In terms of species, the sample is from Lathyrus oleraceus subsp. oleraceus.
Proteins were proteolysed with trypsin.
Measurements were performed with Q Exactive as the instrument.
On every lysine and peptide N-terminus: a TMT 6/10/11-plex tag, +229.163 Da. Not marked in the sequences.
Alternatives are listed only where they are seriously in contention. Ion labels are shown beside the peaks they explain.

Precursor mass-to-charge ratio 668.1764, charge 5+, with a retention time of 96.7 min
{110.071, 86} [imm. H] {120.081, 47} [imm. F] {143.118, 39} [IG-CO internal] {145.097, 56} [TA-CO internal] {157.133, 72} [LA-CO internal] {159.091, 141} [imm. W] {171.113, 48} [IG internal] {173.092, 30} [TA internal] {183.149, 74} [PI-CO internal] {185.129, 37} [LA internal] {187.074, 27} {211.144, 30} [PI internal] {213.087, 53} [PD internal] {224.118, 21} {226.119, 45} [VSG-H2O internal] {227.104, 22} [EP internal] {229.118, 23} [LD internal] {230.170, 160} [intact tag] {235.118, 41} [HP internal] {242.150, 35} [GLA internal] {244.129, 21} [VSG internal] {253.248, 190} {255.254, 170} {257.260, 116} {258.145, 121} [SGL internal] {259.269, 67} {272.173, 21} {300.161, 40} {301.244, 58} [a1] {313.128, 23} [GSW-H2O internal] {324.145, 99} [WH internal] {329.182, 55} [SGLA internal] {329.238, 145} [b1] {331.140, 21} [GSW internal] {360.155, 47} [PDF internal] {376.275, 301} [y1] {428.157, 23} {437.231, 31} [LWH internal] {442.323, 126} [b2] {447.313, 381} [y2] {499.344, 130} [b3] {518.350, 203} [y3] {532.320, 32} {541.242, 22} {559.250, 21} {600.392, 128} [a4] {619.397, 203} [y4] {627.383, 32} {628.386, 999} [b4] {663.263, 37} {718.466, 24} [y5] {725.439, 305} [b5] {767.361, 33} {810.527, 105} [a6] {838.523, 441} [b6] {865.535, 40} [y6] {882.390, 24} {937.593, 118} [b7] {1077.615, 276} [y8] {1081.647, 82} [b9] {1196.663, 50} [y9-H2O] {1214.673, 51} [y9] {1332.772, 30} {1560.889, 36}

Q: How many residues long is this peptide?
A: 27 residues in total.

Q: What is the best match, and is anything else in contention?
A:
#1 VIGEPIVSGLALDGSWLWHPDFVTAAK, 99%

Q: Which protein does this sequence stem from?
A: dihydropyrimidinase (KIW84_020585, A0A9D4Y6S0, Pisum sativum), residues 314 to 340.